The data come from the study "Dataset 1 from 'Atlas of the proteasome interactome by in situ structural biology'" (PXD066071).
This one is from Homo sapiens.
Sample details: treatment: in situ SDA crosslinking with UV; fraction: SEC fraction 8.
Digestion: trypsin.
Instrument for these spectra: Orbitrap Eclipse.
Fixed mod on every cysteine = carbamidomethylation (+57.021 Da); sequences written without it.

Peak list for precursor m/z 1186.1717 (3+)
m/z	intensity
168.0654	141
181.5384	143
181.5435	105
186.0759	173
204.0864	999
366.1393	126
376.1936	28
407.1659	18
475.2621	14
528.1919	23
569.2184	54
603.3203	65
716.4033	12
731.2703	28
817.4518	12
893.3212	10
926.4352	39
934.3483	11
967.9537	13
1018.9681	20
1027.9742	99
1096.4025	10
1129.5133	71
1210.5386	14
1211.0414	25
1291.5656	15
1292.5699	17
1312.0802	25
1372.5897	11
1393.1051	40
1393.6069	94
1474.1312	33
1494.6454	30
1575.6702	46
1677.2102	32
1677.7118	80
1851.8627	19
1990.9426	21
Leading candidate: WTNDLGSN(HexNAc6Hex3)M(ox)TIGAVNSR 90%
Chemical formula: C142H230N30O73S
Calculated monoisotopic mass: 3555.4928 Da
Mass error: +0.1 ppm
Share of listed intensity explained: 69%
Protein match: Avidin (AVD, P02701)
Residues: 34-50
Neutral mass: 3555.493 Da
Order not shown by the fragments: W1-M9, G12-A13, N15-R17
Peak annotations: 376.1936 is y3 | 475.2621 is y4 | 603.3203 is y6 | 716.4033 is y7 | 817.4518 is y8 | 168.0654 is HexNAc-2H2O oxonium | 186.0759 is HexNAc-H2O oxonium | 204.0864 is HexNAc oxonium | 366.1393 is HexHexNAc oxonium | 528.1919 is Hex2HexNAc oxonium | 926.4352 is Y0^2 | 1027.9742 is Y1^2 | 1129.5133 is Y2^2 | 1210.5386 is Y3^2 | 1291.5656 is Y4^2 | 1372.5897 is Y5^2 | 1851.8627 is Y0 | 1211.0414 is Y3^2+i